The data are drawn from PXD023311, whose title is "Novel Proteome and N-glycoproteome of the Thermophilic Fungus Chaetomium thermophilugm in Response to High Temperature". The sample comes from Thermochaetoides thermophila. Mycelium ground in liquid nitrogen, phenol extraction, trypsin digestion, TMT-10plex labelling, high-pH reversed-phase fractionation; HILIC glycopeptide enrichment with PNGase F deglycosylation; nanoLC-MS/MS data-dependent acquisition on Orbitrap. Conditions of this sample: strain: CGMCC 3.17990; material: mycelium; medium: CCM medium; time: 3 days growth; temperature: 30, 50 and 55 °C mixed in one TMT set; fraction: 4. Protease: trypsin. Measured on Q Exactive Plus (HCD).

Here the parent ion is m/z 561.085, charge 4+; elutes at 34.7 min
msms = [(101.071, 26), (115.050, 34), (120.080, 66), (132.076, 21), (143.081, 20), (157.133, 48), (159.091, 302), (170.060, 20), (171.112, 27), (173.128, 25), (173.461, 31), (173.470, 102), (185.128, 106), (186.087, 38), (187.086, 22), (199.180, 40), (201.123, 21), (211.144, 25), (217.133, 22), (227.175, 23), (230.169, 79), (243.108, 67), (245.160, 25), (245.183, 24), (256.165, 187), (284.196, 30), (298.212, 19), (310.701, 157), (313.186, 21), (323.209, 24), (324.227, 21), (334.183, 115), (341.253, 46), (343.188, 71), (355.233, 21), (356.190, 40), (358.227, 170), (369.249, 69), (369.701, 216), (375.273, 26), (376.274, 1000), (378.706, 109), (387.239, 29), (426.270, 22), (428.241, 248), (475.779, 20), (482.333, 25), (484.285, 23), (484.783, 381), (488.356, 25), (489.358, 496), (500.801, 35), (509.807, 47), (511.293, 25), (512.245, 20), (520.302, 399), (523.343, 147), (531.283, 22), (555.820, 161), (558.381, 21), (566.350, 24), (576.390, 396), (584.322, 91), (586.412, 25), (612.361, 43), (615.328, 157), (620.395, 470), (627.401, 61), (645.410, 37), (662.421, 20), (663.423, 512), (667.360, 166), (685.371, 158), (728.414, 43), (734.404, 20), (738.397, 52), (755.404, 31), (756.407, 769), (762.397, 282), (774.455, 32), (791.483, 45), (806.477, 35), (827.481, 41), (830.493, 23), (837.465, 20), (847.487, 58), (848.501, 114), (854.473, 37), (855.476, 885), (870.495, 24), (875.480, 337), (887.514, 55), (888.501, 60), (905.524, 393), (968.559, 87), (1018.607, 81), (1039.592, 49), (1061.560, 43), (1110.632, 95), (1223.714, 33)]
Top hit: [+229.1629]-QPETAVLAALLGGQSSIK[+229.1629] (confident)
Modifications: a TMT 6/10/11-plex tag on the N-terminus and a TMT 6/10/11-plex tag on K18
Chemical formula: C94[13C]8H175N23[15N]2O30
Share of listed intensity explained: 61%
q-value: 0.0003
From protein: Cytochrome b-c1 complex subunit 2, mitochondrial (CTHT_0007240, G0RYM7)
Position in protein: 284-301
Organism: Chaetomium thermophilum
Residues the ladder does not order: P2-E3
Labelled peaks: 101.071 is immonium Q; 115.050 is int. GG; 143.081 is int. AA; 157.133 is int. LA-CO; 171.112 is int. AV; 173.128 is int. SI-CO; 185.128 is int. LA; 186.087 is int. GQ; 199.180 is int. LL-CO; 201.123 is int. SI; 227.175 is int. LL; 230.169 is tag ion; 243.108 is int. GGQ; 245.183 is y2++; 256.165 is int. LAA; 284.196 is int. AVL; 298.212 is int. ALL; 323.209 is y4-H2O++; 355.233 is int. AVLA; 356.190 is int. LGGQ; 358.227 is b1; 369.249 is int. LAAL; 376.274 is y1; 387.239 is y5-H2O++; 489.358 is y2; 500.801 is y8-H2O++; 509.807 is y8++; 558.381 is y3-H2O; 566.350 is y9++; 576.390 is y3; 584.322 is b3; 645.410 is y4-H2O; 663.423 is y4; 667.360 is b4-H2O; 685.371 is b4; 728.414 is a5; 738.397 is b5-H2O; 756.407 is b5; 774.455 is y5-NH3; 791.483 is y5; 827.481 is a6; 830.493 is y6-H2O; 837.465 is b6-H2O; 848.501 is y6; 855.476 is b6; 887.514 is y7-H2O; 888.501 is y7-NH3; 905.524 is y7; 968.559 is b7; 1018.607 is y8; 1039.592 is b8; 1110.632 is b9; 1223.714 is b10